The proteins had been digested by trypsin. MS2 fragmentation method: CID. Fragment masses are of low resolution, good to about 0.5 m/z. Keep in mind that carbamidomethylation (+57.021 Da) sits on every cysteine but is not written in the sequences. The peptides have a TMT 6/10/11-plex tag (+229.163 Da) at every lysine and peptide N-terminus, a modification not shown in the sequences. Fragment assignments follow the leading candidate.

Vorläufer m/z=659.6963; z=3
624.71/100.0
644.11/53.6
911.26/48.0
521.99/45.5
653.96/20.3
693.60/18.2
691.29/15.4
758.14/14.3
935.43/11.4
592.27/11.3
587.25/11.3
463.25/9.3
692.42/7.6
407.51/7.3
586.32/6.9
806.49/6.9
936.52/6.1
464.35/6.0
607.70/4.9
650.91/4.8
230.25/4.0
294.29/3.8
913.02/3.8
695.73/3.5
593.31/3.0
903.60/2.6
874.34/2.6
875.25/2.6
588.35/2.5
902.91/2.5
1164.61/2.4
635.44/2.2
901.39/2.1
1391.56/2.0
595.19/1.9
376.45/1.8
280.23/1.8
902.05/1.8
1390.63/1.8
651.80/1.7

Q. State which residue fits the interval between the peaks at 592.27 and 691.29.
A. The step is 99.02; valine (V) has residue mass 99.07 and matches it.

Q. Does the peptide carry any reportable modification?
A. No modifications to list.

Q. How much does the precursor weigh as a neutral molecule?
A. Mass (neutral) 1976.067 Da, computed as (m/z − 1.00728) × 3.

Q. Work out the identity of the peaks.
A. b1++ at 294.29 | y2+ at 463.25 | b5++ at 521.99 | b6++ at 586.32 | b1+ at 587.25 | b1+ isotope at 588.35 | y3+ at 592.27 | y3+ isotope at 593.31 | b7++ at 644.11 | precursor-H2O+++ at 653.96 | y4+ at 691.29 | y4+ isotope at 692.42 | b8++ at 693.60 | y10++ at 695.73 | b9++ at 758.14 | y5+ at 806.49 | y6+ at 935.43 | y6+ isotope at 936.52 | y8+ at 1164.61 | y10+ at 1390.63

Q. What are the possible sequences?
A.
1. KPENDEDVESK 99%